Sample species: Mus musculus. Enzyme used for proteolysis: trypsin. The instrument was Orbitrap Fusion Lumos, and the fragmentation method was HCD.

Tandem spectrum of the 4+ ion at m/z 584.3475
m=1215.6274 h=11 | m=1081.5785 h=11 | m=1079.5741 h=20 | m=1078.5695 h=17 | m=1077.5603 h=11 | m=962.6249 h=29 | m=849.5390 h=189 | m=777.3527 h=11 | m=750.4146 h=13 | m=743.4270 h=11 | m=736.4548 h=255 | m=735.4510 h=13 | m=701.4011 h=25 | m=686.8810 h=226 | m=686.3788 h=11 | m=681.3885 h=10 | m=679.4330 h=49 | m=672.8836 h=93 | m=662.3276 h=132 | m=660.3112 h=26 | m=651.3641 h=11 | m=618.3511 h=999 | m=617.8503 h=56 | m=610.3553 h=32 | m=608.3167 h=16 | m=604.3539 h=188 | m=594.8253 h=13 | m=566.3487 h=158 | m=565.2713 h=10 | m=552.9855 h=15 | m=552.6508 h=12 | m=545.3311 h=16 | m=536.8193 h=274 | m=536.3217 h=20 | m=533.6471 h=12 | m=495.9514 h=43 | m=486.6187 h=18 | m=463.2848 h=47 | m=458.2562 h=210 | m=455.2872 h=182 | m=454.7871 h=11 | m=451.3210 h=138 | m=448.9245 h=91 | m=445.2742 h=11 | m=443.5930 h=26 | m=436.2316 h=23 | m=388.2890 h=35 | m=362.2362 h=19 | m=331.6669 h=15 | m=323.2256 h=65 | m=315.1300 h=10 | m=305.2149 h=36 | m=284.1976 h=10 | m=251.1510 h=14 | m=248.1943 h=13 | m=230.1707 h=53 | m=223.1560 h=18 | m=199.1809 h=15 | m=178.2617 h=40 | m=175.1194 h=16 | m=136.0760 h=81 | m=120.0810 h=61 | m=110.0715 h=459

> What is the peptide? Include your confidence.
{"[+304.2071]-GK[+304.2071]DYYHILGIDK[+304.2071]": "99%"}

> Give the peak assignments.
imm. H = 110.0715, imm. Y = 136.0760, int. HI-CO = 223.1560, int. HI = 251.1510, int. ILG = 284.1976, intact tag = 305.2149, b1 = 362.2362, y1 = 451.3210, b3^2+ = 455.2872, b6^3+ = 458.2562, b7^3+ = 495.9514, b8^3+ = 533.6471, b4^2+ = 536.8193, b9^3+ = 552.6508, b9^3+ isotope = 552.9855, y2 = 566.3487, b5^2+ = 618.3511, y3 = 679.4330, b6^2+ = 686.8810, y4 = 736.4548, b7^2+ = 743.4270, y5 = 849.5390, y6 = 962.6249

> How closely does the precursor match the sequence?
Error +1.9 ppm vs. calculated m/z 584.3464.